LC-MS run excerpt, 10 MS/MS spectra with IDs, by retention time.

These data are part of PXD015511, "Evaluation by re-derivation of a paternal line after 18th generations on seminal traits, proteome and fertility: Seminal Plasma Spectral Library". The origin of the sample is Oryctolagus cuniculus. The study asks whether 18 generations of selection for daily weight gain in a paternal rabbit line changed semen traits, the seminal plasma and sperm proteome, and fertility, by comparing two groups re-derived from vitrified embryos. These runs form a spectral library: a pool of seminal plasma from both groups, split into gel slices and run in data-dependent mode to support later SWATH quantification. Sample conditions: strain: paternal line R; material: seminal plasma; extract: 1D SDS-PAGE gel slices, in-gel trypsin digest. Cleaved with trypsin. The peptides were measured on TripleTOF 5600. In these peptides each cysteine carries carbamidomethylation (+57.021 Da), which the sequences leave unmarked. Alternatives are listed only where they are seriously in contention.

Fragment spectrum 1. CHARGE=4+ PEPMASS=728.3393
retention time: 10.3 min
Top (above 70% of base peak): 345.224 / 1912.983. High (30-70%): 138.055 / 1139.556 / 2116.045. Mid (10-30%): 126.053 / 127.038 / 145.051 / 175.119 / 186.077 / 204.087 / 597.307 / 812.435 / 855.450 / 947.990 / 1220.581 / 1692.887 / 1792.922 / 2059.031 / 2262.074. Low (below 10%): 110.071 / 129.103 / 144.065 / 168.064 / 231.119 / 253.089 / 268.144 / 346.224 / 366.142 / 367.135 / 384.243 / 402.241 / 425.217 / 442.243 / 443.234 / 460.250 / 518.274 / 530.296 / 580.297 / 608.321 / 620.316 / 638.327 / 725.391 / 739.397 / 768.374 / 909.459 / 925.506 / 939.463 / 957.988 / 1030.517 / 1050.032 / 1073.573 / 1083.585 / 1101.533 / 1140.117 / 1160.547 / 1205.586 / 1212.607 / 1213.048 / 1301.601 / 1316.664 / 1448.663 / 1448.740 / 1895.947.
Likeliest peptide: VQREN[Glycan:HexNAc2Hex4Fuc1]GTLSKHDGIR, 90%
Formula: C116H196N28O58; Taxon: Oryctolagus cuniculus
Explained peaks:
| m/z | ion |
|---|---|
| 110.07 | immonium H |
| 138.06 | HexNAc fragment oxonium |
| 144.07 | HexNAc fragment oxonium |
| 168.06 | HexNAc-2H2O oxonium |
| 175.12 | y1 |
| 186.08 | HexNAc-H2O oxonium |
| 204.09 | HexNAc oxonium |
| 345.22 | y3 |
| 366.14 | HexHexNAc oxonium |
| 442.24 | y4-H2O |
| 460.25 | y4 |
| 597.31 | y5 |
| 638.33 | Y1+++ |
| 725.39 | y6 |
| 768.37 | b7-NH3 |
| 812.44 | y7 |
| 855.45 | Y0++ |
| 925.51 | y8 |
| 1083.59 | y10 |
| 1139.56 | Y3++ |
| 1220.58 | Y4++ |
| 1301.60 | Y5++ |
| 1912.98 | Y1 |
| 2059.03 | Y1+Fuc |
| 2116.05 | Y2 |

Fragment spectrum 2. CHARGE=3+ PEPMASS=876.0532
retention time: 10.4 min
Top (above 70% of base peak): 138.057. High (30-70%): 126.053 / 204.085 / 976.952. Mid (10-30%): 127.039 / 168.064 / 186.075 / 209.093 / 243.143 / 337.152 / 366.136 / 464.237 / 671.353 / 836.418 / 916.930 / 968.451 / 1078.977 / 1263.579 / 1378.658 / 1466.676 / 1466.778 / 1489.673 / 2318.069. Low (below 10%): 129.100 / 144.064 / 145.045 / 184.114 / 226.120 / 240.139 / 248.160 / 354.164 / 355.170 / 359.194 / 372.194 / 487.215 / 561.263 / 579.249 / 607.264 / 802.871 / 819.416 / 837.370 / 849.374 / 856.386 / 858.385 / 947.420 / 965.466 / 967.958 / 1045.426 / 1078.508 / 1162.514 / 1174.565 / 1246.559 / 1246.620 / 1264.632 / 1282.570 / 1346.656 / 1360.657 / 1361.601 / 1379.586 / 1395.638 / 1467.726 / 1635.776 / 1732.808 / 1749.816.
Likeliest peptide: NKEDALNETRDSETK carrying about 876 Da of N-glycan of unsettled composition, 90%
Explained peaks:
| m/z | ion |
|---|---|
| 138.06 | HexNAc fragment oxonium |
| 144.06 | HexNAc fragment oxonium |
| 168.06 | HexNAc-2H2O oxonium |
| 186.08 | HexNAc-H2O oxonium |
| 204.09 | HexNAc oxonium |
| 226.12 | b2-NH3 |
| 243.14 | b2 |
| 248.16 | y2 |
| 359.19 | y3-H2O |
| 366.14 | HexHexNAc oxonium |
| 372.19 | b3 |
| 464.24 | y4 |
| 487.22 | b4 |
| 836.42 | y7 |
| 965.47 | y8 |
| 976.95 | Y1++ |
| 1078.51 | Y2++ |
| 1174.57 | y10-H2O |
| 1360.66 | y12-H2O |
| 1361.60 | y12-NH3 |
| 1378.66 | y12 |
| 1489.67 | y13-H2O |
| 1635.78 | y14 |
| 1749.82 | Y0 |
| 2318.07 | Y3 |

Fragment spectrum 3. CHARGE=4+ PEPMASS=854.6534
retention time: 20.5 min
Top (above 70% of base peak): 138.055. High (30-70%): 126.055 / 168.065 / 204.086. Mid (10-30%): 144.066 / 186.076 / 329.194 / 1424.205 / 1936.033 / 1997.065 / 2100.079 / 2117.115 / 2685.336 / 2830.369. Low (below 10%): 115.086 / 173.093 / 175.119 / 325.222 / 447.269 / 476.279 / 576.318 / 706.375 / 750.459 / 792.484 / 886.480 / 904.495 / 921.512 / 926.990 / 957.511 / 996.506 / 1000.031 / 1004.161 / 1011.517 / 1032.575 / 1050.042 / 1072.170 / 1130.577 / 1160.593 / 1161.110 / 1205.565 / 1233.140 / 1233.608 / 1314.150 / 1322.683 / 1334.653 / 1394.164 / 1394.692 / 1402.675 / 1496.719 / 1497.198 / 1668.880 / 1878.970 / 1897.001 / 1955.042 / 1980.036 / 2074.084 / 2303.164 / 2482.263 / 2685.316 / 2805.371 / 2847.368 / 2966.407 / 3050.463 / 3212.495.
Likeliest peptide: TARPPLREQQFN[Glycan:HexNAc5Hex3]STIR, 90%
Formula: C140H231N33O65
Explained peaks:
| m/z | ion |
|---|---|
| 138.06 | HexNAc fragment oxonium |
| 144.07 | HexNAc fragment oxonium |
| 168.07 | HexNAc-2H2O oxonium |
| 173.09 | b2 |
| 175.12 | y1 |
| 186.08 | HexNAc-H2O oxonium |
| 204.09 | HexNAc oxonium |
| 329.19 | b3 |
| 476.28 | y4 |
| 706.38 | Y1+++ |
| 792.48 | b7 |
| 904.50 | b8-NH3 |
| 921.51 | b8 |
| 957.51 | Y0++ |
| 1032.58 | b9-NH3 |
| 1160.59 | Y2++ |
| 2117.12 | Y1 |
| 2482.26 | Y3 |

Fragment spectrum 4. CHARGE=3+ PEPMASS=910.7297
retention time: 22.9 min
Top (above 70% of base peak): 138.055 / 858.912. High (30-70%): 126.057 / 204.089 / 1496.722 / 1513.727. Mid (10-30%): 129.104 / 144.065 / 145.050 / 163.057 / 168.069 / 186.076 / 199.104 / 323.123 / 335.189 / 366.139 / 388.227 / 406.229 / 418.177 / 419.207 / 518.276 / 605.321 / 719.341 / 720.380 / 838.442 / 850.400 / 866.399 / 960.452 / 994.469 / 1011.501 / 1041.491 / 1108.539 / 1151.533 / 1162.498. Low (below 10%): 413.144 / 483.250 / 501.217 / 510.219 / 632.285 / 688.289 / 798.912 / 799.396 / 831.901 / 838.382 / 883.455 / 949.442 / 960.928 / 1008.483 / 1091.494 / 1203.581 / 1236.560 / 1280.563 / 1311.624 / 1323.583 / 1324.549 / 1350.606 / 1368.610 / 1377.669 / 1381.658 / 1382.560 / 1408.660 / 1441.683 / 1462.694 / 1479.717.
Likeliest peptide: RFDVSNFQN[Glycan:HexNAc2Hex5]ATSK, 90%
Formula: C111H176N22O57; Taxon: Oryctolagus cuniculus
Explained peaks:
| m/z | ion |
|---|---|
| 138.06 | HexNAc fragment oxonium |
| 144.07 | HexNAc fragment oxonium |
| 168.07 | HexNAc-2H2O oxonium |
| 186.08 | HexNAc-H2O oxonium |
| 204.09 | HexNAc oxonium |
| 335.19 | y3 |
| 366.14 | HexHexNAc oxonium |
| 388.23 | y4-H2O |
| 406.23 | y4 |
| 419.21 | b3 |
| 518.28 | b4 |
| 632.29 | b11-NH3++ |
| 719.34 | b6 |
| 858.91 | Y1++ |
| 866.40 | b7 |
| 960.45 | Y2++ |
| 994.47 | b8 |
| 1041.49 | Y3++ |
| 1091.49 | b9-NH3 |
| 1108.54 | b9 |
| 1350.61 | b12-NH3 |
| 1513.73 | Y0 |

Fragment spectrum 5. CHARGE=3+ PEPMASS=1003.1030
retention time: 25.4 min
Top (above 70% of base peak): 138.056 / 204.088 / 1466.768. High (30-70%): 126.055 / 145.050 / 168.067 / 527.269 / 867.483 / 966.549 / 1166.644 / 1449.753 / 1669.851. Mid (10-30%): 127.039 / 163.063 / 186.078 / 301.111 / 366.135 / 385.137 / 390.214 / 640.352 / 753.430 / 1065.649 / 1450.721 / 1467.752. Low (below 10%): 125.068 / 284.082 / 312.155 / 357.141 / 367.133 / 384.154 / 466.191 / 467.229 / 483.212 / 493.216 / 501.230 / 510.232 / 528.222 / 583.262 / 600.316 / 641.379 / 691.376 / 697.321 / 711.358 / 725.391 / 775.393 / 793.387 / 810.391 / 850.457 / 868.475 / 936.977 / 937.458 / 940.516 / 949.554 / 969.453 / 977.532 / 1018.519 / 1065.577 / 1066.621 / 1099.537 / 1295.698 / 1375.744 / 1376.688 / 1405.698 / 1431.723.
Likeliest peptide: GN[Glycan:HexNAc2Hex7]ETVVNLIHNTR, 90%
Formula: C119H199N23O66
Explained peaks:
| m/z | ion |
|---|---|
| 138.06 | HexNAc fragment oxonium |
| 168.07 | HexNAc-2H2O oxonium |
| 186.08 | HexNAc-H2O oxonium |
| 204.09 | HexNAc oxonium |
| 301.11 | b3 |
| 366.14 | HexHexNAc oxonium |
| 384.15 | b4-H2O |
| 385.14 | b4-NH3 |
| 390.21 | y3 |
| 483.21 | b5-H2O |
| 501.23 | b5 |
| 527.27 | y4 |
| 583.26 | b6-NH3 |
| 640.35 | y5 |
| 697.32 | b7-NH3 |
| 753.43 | y6 |
| 810.39 | b8-NH3 |
| 850.46 | y7-NH3 |
| 867.48 | y7 |
| 936.98 | Y2++ |
| 940.52 | b9 |
| 966.55 | y8 |
| 1166.64 | y10 |
| 1295.70 | y11 |
| 1466.77 | Y0 |
| 1669.85 | Y1 |

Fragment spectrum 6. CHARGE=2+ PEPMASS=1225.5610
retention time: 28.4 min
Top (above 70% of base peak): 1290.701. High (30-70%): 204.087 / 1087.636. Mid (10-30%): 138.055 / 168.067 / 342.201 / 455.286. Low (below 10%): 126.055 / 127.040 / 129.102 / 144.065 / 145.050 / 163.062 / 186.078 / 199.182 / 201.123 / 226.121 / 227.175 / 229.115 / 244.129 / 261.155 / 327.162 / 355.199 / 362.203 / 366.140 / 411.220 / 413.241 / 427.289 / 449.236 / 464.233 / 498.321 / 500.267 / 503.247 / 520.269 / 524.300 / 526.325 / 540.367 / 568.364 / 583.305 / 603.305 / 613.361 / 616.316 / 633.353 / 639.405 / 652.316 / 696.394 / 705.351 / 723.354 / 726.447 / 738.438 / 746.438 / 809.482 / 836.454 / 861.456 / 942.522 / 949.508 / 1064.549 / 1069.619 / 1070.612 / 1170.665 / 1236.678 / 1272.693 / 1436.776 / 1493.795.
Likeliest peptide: LLDIIASTN[Glycan:HexNAc2Hex5Fuc1]K, 90%
Formula: C100H172N14O55; Taxon: Oryctolagus cuniculus
Explained peaks:
| m/z | ion |
|---|---|
| 129.10 | y1-H2O |
| 138.06 | HexNAc fragment oxonium |
| 144.07 | HexNAc fragment oxonium |
| 168.07 | HexNAc-2H2O oxonium |
| 186.08 | HexNAc-H2O oxonium |
| 199.18 | a2 |
| 201.12 | internal LD-CO |
| 204.09 | HexNAc oxonium |
| 227.18 | b2 |
| 229.12 | internal LD |
| 244.13 | y2-NH3 |
| 261.16 | y2 |
| 342.20 | b3 |
| 362.20 | y3 |
| 366.14 | HexHexNAc oxonium |
| 413.24 | internal DIIA |
| 427.29 | a4 |
| 449.24 | y4 |
| 455.29 | b4 |
| 503.25 | y5-NH3 |
| 520.27 | y5 |
| 568.36 | b5 |
| 633.35 | y6 |
| 639.41 | b6 |
| 726.45 | b7 |
| 746.44 | y7 |
| 809.48 | b8-H2O |
| 861.46 | y8 |
| 1087.64 | Y0 |
| 1290.70 | Y1 |
| 1436.78 | Y1+Fuc |
| 1493.80 | Y2 |

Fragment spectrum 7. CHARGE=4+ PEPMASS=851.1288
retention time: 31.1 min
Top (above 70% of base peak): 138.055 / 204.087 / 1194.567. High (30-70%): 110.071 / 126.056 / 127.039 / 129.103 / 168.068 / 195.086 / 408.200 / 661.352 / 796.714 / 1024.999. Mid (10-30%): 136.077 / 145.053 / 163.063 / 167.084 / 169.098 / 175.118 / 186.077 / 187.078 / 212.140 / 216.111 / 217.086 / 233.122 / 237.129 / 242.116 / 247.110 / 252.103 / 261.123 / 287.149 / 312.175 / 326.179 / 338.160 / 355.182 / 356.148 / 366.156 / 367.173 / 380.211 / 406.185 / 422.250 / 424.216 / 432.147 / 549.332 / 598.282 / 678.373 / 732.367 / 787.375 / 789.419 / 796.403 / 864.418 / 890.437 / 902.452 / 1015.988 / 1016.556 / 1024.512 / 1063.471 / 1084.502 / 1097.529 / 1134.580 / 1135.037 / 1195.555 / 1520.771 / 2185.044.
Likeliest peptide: HGPN[Glycan:HexNAc2Hex5]STAGPSCSLLQEAFRR, 90%
Formula: C137H221N33O65S; Taxon: Oryctolagus cuniculus
Explained peaks:
| m/z | ion |
|---|---|
| 110.07 | immonium H |
| 138.06 | HexNAc fragment oxonium |
| 168.07 | HexNAc-2H2O oxonium |
| 175.12 | y1 |
| 186.08 | HexNAc-H2O oxonium |
| 195.09 | b2 |
| 204.09 | HexNAc oxonium |
| 247.11 | b5++ |
| 406.19 | b4 |
| 549.33 | y4 |
| 661.35 | y5-NH3 |
| 678.37 | y5 |
| 732.37 | y12++ |
| 796.40 | y14++ |
| 796.71 | Y1+++ |
| 864.42 | Y2+++ |
| 890.44 | y16++ |
| 1015.99 | y19-NH3++ |
| 1024.51 | y19++ |
| 1194.57 | Y1++ |
| 1520.77 | y13 |
| 2185.04 | Y0 |

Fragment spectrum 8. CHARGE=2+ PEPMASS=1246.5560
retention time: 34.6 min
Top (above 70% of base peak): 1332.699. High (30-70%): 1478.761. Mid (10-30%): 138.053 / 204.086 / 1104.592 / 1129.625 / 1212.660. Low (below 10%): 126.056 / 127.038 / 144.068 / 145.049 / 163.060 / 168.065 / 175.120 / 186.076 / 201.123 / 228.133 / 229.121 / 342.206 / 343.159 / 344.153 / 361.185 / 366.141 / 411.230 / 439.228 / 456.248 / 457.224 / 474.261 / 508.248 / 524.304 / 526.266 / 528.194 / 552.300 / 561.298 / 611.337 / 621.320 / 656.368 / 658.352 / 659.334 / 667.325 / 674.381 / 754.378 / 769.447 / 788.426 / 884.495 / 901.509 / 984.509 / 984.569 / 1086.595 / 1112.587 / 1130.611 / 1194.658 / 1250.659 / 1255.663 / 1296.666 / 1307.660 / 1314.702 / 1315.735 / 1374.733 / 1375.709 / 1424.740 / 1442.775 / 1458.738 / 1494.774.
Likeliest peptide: LDLN[Glycan:HexNAc2Hex5Fuc1]ISLGER, 90%
Formula: C100H170N16O56; Taxon: Oryctolagus cuniculus
Explained peaks:
| m/z | ion |
|---|---|
| 138.05 | HexNAc fragment oxonium |
| 144.07 | HexNAc fragment oxonium |
| 168.07 | HexNAc-2H2O oxonium |
| 175.12 | y1 |
| 186.08 | HexNAc-H2O oxonium |
| 201.12 | a2 |
| 204.09 | HexNAc oxonium |
| 228.13 | internal LN |
| 229.12 | b2 |
| 342.21 | b3 |
| 344.15 | y3-NH3 |
| 361.19 | y3 |
| 366.14 | HexHexNAc oxonium |
| 456.25 | b4 |
| 474.26 | y4 |
| 528.19 | Hex2HexNAc oxonium |
| 552.30 | b5-NH3 |
| 561.30 | y5 |
| 656.37 | b6 |
| 674.38 | y6 |
| 769.45 | b7 |
| 788.43 | y7 |
| 884.50 | y8-NH3 |
| 901.51 | y8 |
| 1129.63 | Y0 |
| 1332.70 | Y1 |
| 1478.76 | Y1+Fuc |

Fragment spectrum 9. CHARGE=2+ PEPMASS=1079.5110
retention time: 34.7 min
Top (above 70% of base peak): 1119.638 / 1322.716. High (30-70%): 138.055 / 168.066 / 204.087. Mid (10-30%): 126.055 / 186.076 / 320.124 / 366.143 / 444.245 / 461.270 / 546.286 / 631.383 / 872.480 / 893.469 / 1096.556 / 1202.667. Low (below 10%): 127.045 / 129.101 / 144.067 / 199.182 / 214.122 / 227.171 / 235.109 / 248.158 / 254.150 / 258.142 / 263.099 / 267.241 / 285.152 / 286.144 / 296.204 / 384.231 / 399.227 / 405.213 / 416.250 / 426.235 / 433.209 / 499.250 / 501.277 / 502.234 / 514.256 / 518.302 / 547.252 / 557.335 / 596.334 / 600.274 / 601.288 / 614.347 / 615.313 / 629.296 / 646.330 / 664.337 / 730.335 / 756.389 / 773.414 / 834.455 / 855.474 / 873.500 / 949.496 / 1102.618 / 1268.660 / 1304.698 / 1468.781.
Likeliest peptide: ILFDGLN[Glycan:HexNAc2Hex3Fuc1]VTK, 90%
Formula: C92H152N14O44; Taxon: Oryctolagus cuniculus
Explained peaks:
| m/z | ion |
|---|---|
| 129.10 | y1-H2O |
| 138.06 | HexNAc fragment oxonium |
| 144.07 | HexNAc fragment oxonium |
| 168.07 | HexNAc-2H2O oxonium |
| 186.08 | HexNAc-H2O oxonium |
| 199.18 | a2 |
| 204.09 | HexNAc oxonium |
| 227.17 | b2 |
| 248.16 | y2 |
| 263.10 | internal FD |
| 285.15 | internal GLN |
| 320.12 | internal FDG |
| 366.14 | HexHexNAc oxonium |
| 444.25 | y4-NH3 |
| 461.27 | y4 |
| 546.29 | b5 |
| 557.34 | y5-NH3 |
| 614.35 | y6-NH3 |
| 631.38 | y6 |
| 756.39 | b7-NH3 |
| 773.41 | b7 |
| 855.47 | b8-NH3 |
| 872.48 | b8 |
| 893.47 | y8 |
| 1119.64 | Y0 |
| 1322.72 | Y1 |
| 1468.78 | Y1+Fuc |

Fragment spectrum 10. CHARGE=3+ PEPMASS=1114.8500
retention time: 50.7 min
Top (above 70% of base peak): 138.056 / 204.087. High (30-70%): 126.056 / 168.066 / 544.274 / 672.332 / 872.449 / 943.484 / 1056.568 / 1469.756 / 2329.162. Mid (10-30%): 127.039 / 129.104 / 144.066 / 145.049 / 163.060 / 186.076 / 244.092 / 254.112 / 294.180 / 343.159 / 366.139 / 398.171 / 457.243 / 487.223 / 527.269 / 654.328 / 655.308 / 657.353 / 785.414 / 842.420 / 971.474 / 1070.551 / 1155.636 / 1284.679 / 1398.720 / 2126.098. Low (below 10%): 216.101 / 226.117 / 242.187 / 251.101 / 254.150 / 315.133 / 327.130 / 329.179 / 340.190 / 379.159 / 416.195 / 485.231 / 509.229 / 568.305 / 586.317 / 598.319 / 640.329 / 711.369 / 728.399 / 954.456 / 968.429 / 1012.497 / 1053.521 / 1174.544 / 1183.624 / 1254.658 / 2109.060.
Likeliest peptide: LKN[Glycan:HexNAc2Hex5]ETAANEVLASIQSYFK, 90%
Formula: C141H228N26O66; Taxon: Oryctolagus cuniculus
Explained peaks:
| m/z | ion |
|---|---|
| 138.06 | HexNAc fragment oxonium |
| 144.07 | HexNAc fragment oxonium |
| 168.07 | HexNAc-2H2O oxonium |
| 186.08 | HexNAc-H2O oxonium |
| 204.09 | HexNAc oxonium |
| 242.19 | b2 |
| 244.09 | internal NE |
| 251.10 | internal SY |
| 294.18 | y2 |
| 329.18 | b6++ |
| 343.16 | internal NEV |
| 366.14 | HexHexNAc oxonium |
| 379.16 | internal QSY |
| 398.17 | internal SYF |
| 457.24 | y3 |
| 544.27 | y4 |
| 568.31 | b5-H2O |
| 586.32 | b5 |
| 640.33 | b6-NH3 |
| 655.31 | y5-NH3 |
| 657.35 | b6 |
| 672.33 | y5 |
| 711.37 | b7-NH3 |
| 785.41 | y6 |
| 872.45 | y7 |
| 943.48 | y8 |
| 954.46 | b9-NH3 |
| 971.47 | b9 |
| 1053.52 | b10-NH3 |
| 1056.57 | y9 |
| 1070.55 | b10 |
| 1155.64 | y10 |
| 1183.62 | b11 |
| 1254.66 | b12 |
| 1284.68 | y11 |
| 1398.72 | y12 |
| 1469.76 | y13 |
| 2126.10 | Y0 |
| 2329.16 | Y1 |